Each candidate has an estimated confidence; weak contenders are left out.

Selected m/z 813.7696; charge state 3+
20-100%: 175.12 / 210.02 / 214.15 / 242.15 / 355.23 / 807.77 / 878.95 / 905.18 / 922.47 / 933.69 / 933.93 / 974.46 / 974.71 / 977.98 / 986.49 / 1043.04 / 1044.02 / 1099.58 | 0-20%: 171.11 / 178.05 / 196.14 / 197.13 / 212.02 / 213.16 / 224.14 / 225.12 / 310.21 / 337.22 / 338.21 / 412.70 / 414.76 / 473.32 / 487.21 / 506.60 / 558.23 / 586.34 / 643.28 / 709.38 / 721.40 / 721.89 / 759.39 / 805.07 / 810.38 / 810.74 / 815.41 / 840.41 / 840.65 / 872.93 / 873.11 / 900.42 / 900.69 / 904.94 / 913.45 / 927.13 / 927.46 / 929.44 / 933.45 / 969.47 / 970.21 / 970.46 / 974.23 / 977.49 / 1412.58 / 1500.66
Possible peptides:
* QLILQSEGEAQAEVNRAEGLKR (0.90)
PTMs: none; Elemental formula: C102H175N33O36; Theoretical neutral mass: 2438.2877 Da; Error: -0.3 ppm; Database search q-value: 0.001; Precursor neutral mass: 2438.287 Da; Order taken from the database: Q1-L2, E7-E9, A10-E18, G19-K21
Ions assigned: 922.47 y17 2+ | 1043.04 y19 2+ | 986.49 y18 2+ | 807.77 parent-H2O 3+ | 1099.58 y20 2+ | 242.15 b2 | 355.23 b3 | 214.15 a2 | 977.98 y18-NH3 2+ | 175.12 y1 | 878.95 y16 2+ | 224.14 b2-H2O | 338.21 b3-NH3 | 337.22 b3-H2O | 171.11 internal-GL | 721.40 y13 2+ | 977.49 y18-H2O 2+ | 913.45 y17-H2O 2+ | 473.32 y4 | 225.12 b2-NH3

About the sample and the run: Organisms in this study: Leishmania tarentolae and Trypanosoma cruzi cruzi. Proteolytic enzyme: trypsin. Measured on Q Exactive.